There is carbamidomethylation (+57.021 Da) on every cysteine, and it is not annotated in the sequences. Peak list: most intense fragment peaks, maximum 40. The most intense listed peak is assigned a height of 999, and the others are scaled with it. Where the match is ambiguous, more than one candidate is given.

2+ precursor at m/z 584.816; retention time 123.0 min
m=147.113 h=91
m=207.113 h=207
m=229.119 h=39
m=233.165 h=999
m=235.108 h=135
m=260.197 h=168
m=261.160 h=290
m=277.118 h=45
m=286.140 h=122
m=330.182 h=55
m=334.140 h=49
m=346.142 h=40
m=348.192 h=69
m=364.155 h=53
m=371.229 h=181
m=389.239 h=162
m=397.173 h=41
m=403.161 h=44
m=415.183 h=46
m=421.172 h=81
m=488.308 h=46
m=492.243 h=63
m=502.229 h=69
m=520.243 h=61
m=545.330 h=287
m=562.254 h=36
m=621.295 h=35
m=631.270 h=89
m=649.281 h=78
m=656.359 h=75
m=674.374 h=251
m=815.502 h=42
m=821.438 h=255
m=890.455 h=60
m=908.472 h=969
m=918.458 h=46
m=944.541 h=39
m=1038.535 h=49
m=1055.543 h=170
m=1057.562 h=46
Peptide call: LFSFEGVELK (0.99)
Monoisotopic mass: 1167.6176 Da | Share of listed intensity explained: 85% | Backbone bonds with an ion: 9 of 9 | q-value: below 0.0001 | Taxon: Bdellovibrio bacteriovorus
Fragment annotation: 147.11 = y1, 260.20 = y2, 389.24 = y3, 488.31 = y4, 545.33 = y5, 674.37 = y6, 821.44 = y7, 908.47 = y8, 1055.54 = y9, 261.16 = b2, 348.19 = b3, 371.23 = y3-18, 656.36 = y6-18, 890.46 = y8-18, 330.18 = b3-18, 233.17 = a2, 207.11 = internal-FS-28, 229.12 = internal-VE, 235.11 = internal-FS, 277.12 = internal-FE, 286.14 = internal-EGV, 334.14 = internal-FEG, 415.18 = internal-EGVE, 421.17 = internal-SFEG

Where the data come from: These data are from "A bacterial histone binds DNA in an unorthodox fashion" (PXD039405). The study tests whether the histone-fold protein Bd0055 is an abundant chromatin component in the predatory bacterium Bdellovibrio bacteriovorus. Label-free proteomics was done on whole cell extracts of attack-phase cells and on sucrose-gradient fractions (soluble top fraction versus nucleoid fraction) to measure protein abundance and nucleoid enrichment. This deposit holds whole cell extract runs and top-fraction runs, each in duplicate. Recorded for this sample: organism: Bdellovibrio bacteriovorus; material: cells; extract: whole cell extract; method: Q Exactive, HCD, 120 min gradient. Proteolysis was carried out with trypsin. Fragmentation technique: HCD.